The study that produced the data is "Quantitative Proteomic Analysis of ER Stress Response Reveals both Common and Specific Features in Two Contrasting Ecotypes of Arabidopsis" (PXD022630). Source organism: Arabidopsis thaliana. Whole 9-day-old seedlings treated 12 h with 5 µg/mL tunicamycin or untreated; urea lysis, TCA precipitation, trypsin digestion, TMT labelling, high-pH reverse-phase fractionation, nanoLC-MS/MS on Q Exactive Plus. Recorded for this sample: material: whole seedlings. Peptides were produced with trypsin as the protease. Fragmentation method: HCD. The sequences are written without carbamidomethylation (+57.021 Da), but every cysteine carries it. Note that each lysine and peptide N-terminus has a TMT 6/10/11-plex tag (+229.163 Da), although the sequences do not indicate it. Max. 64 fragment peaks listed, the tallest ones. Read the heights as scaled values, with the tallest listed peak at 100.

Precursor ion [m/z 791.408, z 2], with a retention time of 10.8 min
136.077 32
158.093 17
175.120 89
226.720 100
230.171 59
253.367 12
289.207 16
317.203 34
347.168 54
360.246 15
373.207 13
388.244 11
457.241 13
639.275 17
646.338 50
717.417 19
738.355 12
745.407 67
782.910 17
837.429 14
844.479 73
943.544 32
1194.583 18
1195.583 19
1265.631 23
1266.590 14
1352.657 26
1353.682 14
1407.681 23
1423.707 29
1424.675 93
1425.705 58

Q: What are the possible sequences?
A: SASGNVVVYEGDR (fairly confident, 90%)

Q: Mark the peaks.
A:
| m/z | ion |
|---|---|
| 136.077 | immonium Y |
| 158.093 | y1-NH3+ |
| 175.120 | y1+ |
| 230.171 | intact tag |
| 289.207 | a1+ |
| 317.203 | b1+ |
| 347.168 | y3+ |
| 360.246 | a2+ |
| 388.244 | b2+ |
| 639.275 | y5+ |
| 646.338 | b5+ |
| 717.417 | a6+ |
| 738.355 | y6+ |
| 745.407 | b6+ |
| 844.479 | b7+ |
| 943.544 | b8+ |
| 1194.583 | y11+ |
| 1195.583 | y11+ 13C |
| 1265.631 | y12+ |

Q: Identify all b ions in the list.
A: b1, b2, b5, b6, b7 and b8.

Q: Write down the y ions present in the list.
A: y1, y3, y5, y6, y11 and y12.

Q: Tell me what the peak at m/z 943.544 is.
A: The peak at m/z 943.544 is the ion b8+, which here means the first 8 residues (SASGNVVV), charge 1+.

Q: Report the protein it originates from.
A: Protein disulfide isomerase-like 1-1 (PDIL1-1, Q9XI01), residues 456 to 468 (other genes whose proteins hold it: 5).